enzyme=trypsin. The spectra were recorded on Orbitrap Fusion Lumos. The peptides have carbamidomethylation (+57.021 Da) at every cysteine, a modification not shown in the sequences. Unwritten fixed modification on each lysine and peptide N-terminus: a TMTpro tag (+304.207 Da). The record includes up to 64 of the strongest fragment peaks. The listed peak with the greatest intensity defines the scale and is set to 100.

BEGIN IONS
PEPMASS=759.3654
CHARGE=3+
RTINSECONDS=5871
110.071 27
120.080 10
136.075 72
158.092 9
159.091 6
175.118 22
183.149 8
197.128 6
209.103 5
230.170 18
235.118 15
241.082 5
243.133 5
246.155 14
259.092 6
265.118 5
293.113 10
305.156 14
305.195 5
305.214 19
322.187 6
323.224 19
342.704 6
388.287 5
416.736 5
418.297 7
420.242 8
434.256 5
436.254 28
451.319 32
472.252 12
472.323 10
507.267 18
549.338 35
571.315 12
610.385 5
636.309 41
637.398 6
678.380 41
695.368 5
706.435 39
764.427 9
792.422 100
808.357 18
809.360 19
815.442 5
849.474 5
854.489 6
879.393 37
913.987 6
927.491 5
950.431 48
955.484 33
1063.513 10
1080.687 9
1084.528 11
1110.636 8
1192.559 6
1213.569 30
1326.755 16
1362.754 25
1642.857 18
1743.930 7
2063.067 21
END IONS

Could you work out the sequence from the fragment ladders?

The precursor m/z of 759.3654 at charge 3+ translates to a neutral mass of 2275.074 Da.

y series, C-terminal residue first, counted from water plus a proton (19.018):
y1 175.118: +156.100 = R
y2 322.187: +147.069 = F
y4 507.267: +185.080 = tentatively A + N, or G + Q, order unknown
y5 636.309: +129.042 = E
y7 808.357: +172.048 = tentatively D + G, order unknown
y8 879.393: +71.036 = A
y9 950.431: +71.038 = A
y10 1063.513: +113.082 = L/I
y11 1192.559: +129.046 = E
From the last y ion to the whole peptide (MH+): 1083.52 = a gap that this step does not resolve

b series, reading in from the N-terminus, initial value a proton (1.007):
b1 436.254: +435.247 = M with the terminal +304.21
b2 549.338: +113.084 = L/I
b3 678.380: +129.042 = E
b4 792.422: +114.042 = N
b5 955.484: +163.062 = Y
b6 1084.528: +129.044 = E
b7 1213.569: +129.041 = E

Combined: MLENYEELAA<gap 172.048>E<gap 185.080>FR. These steps give only the mass of each gap. Read L as L or I.

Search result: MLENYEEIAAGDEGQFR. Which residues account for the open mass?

GD accounts for the 172.048 gap (calc. 172.048).
GQ accounts for the 185.080 gap (calc. 185.080).
Whole peptide: calculated 2275.075 Da, measured 2275.074.

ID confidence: 0.99
Peak labels: 792.422 = b4 | 136.075 = Imm-Y | 950.431 = y9 | 636.309 = y5 | 678.380 = b3 | 879.393 = y8 | 549.338 = b2 | 955.484 = b5 | 1213.569 = b7 | 436.254 = b1 | 175.118 = y1 | 305.214 = tag ion | 507.267 = y4 | 808.357 = y7 | 305.156 = y2-NH3 | 1084.528 = b6 | 1063.513 = y10 | 120.080 = Imm-F | 293.113 = internal YE | 764.427 = a4 | 158.092 = y1-NH3 | 1192.559 = y11 | 259.092 = internal EE | 322.187 = y2 | 265.118 = internal YE-CO | 927.491 = a5 | 243.133 = internal LE | 241.082 = internal EE-H2O